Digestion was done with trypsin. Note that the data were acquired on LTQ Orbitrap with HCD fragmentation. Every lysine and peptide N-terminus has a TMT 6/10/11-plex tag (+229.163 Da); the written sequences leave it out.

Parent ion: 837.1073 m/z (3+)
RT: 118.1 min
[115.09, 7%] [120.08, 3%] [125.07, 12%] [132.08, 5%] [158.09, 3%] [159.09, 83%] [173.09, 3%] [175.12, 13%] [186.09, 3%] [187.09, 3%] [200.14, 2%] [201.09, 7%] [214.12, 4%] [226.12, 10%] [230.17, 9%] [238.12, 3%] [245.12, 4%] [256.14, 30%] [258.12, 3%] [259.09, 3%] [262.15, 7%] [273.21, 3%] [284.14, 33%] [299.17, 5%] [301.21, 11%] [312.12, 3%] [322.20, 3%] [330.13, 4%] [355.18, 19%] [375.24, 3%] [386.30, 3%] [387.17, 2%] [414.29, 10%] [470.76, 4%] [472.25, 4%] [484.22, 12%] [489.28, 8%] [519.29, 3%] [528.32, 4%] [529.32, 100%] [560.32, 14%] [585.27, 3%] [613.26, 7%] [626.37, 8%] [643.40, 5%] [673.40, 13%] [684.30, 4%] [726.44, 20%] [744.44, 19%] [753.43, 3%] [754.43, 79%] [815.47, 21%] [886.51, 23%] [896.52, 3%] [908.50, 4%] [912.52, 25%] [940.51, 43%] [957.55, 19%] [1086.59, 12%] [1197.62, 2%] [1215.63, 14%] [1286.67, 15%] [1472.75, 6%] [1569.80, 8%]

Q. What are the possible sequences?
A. ALDPQWPWAEEAAAALANLSR
Posterior probability: 99%
Runners-up: none close

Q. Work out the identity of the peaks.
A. 175.12 y1 | 262.15 y2 | 375.24 y3 | 489.28 y4 | 560.32 y5 | 673.40 y6 | 744.44 y7 | 815.47 y8 | 886.51 y9 | 957.55 y10 | 1086.59 y11 | 1215.63 y12 | 1286.67 y13 | 1472.75 y14 | 1569.80 y15 | 301.21 b1 | 414.29 b2 | 529.32 b3 | 626.37 b4 | 754.43 b5 | 940.51 b6 | 158.09 y1-NH3 | 245.12 y2-NH3 | 472.25 y4-NH3 | 1197.62 y12-H2O | 273.21 a1 | 386.30 a2 | 726.44 a5 | 912.52 a6 | 173.09 AE-CO internal | 186.09 AN internal | 201.09 AE internal | 214.12 AAA internal | 226.12 PQ internal | 256.14 WP-CO internal | 258.12 WA internal | 259.09 EE internal | 284.14 WP internal | 299.17 LAN internal | 312.12 AEE-H2O internal | 330.13 AEE internal | 355.18 PWA internal | 387.17 WAE internal | 484.22 PWAE internal | 613.26 PWAEE internal | 684.30 PWAEEA internal | 159.09 imm(W) | 230.17 intact tag